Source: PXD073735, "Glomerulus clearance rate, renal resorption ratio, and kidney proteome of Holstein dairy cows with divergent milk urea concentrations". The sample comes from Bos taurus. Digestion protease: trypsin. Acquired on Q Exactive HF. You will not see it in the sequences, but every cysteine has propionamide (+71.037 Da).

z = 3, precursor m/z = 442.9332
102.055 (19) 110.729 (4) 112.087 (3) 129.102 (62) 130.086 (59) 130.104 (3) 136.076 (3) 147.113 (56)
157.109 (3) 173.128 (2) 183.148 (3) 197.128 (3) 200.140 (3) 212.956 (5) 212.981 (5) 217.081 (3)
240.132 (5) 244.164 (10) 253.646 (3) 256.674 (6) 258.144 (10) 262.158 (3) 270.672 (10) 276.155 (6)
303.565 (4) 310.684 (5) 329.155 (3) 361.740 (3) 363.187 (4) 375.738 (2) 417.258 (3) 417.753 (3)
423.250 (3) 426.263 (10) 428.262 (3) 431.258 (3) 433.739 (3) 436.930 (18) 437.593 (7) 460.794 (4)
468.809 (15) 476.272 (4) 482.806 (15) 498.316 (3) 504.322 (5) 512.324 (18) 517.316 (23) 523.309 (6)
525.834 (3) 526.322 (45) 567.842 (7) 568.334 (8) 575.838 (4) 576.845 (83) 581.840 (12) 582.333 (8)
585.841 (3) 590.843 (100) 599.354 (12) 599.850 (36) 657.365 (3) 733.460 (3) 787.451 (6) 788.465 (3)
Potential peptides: {"RLNRPLTLSEK": "99%"}
Modifications: none | Theoretical neutral mass: 1325.7779 Da | Error: -0.1 ppm | Share of listed intensity explained: 74% | Cleavages seen: 7 of 10 | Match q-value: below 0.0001
Fragment matches: [(102.055, "immonium E"), (112.087, "immonium R-NH3"), (129.102, "y1-H2O"), (130.086, "y1-NH3"), (130.104, "y1-H2O iso1"), (147.113, "y1"), (217.081, "int. SE"), (258.144, "y2-H2O"), (262.158, "b4-NH3(2+)"), (270.672, "b4(2+)"), (276.155, "y2"), (310.684, "b5-NH3(2+)"), (363.187, "y3"), (375.738, "b6(2+)"), (417.258, "b7-H2O(2+)"), (417.753, "b7-NH3(2+)"), (426.263, "b7(2+)"), (436.930, "prec-H2O(3+)"), (476.272, "y4"), (482.806, "b8(2+)"), (517.316, "b9-H2O(2+)"), (523.309, "b4-NH3"), (526.322, "b9(2+)"), (576.845, "y10-H2O(2+)"), (581.840, "b10-H2O(2+)"), (582.333, "b10-NH3(2+)"), (585.841, "y10(2+)"), (590.843, "b10(2+)"), (787.451, "y7")]